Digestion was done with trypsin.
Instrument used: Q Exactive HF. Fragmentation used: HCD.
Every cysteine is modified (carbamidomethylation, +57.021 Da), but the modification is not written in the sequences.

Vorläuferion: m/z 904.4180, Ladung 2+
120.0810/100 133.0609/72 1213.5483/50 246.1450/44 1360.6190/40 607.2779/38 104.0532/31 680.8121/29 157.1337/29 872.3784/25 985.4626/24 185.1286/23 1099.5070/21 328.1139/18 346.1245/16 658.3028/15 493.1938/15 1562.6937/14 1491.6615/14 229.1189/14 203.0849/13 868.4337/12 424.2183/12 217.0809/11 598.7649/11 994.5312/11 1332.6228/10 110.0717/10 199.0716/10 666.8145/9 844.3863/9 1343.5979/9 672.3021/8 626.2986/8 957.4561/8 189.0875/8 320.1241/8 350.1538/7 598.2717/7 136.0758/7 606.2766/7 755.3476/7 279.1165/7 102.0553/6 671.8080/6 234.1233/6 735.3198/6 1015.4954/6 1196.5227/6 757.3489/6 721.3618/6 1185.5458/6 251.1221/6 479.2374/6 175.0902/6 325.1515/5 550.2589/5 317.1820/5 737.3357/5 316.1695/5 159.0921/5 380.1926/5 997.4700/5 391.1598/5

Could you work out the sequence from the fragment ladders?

The precursor's neutral mass is 1806.821 Da, given m/z 904.4180 and charge 2+.

Beginning at water plus a proton (19.018), read the y ions from the C-terminus:
y1 133.0609: +114.0431 = N
y2 246.1450: +113.0841 = L/I
y3 317.1820: +71.0370 = A
Final y -> MH+: 1490.65 = an unresolved gap

b series, read from the N-terminus, starting from a proton (1.007):
b2 217.0809: +216.0736 = a gap that fits D + T, or E + S (order open)
b3 346.1245: +129.0436 = E
b4 493.1938: +147.0693 = F
b5 606.2766: +113.0828 = L/I
b6 735.3198: +129.0432 = E
b7 872.3784: +137.0586 = H
b8 985.4626: +113.0842 = L/I
b9 1099.5070: +114.0444 = N
b10 1213.5483: +114.0413 = N
b11 1360.6190: +147.0707 = F
b12 1491.6615: +131.0425 = M
b13 1562.6937: +71.0322 = A
From the final b ion to the full peptide (MH+, water subtracted): 227.12 = a gap that fits A + R, or L/I + N, or Q + V (order open)

These singly charged ions give only part of the sequence: (216.0736 Da)EFLEHLNNFMALN. L stands for leucine or isoleucine, which have the same mass.

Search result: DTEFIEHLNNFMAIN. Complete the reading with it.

216.0736 = DT (calculated 216.075)
The peptide's calculated mass is 1806.825 Da.

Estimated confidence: near certain, 99%
Marked peaks: 102.0553 (imm E), 104.0532 (imm M), 110.0717 (imm H), 120.0810 (imm F), 133.0609 (y1), 157.1337 (internal-AI-28), 175.0902 (internal-MA-28), 185.1286 (internal-AI), 189.0875 (a2), 199.0716 (b2-18), 203.0849 (internal-MA), 217.0809 (b2), 229.1189 (y2-17), 246.1450 (y2), 251.1221 (internal-FM-28), 279.1165 (internal-FM), 316.1695 (internal-MAI), 317.1820 (y3), 328.1139 (b3-18), 346.1245 (b3), 350.1538 (internal-FMA), 380.1926 (internal-IEH), 479.2374 (internal-HLNN), 493.1938 (b4), 550.2589 (b9^2), 598.2717 (b10-18^2), 598.7649 (b10-17^2), 606.2766 (b5), 607.2779 (b10^2), 671.8080 (b11-18^2), 672.3021 (b11-17^2), 680.8121 (b11^2), 735.3198 (b6), 844.3863 (a7), 872.3784 (b7), 985.4626 (b8), 1099.5070 (b9), 1185.5458 (y10-17), 1196.5227 (b10-17), 1213.5483 (b10), 1332.6228 (a11), 1343.5979 (b11-17), 1360.6190 (b11), 1491.6615 (b12), 1562.6937 (b13)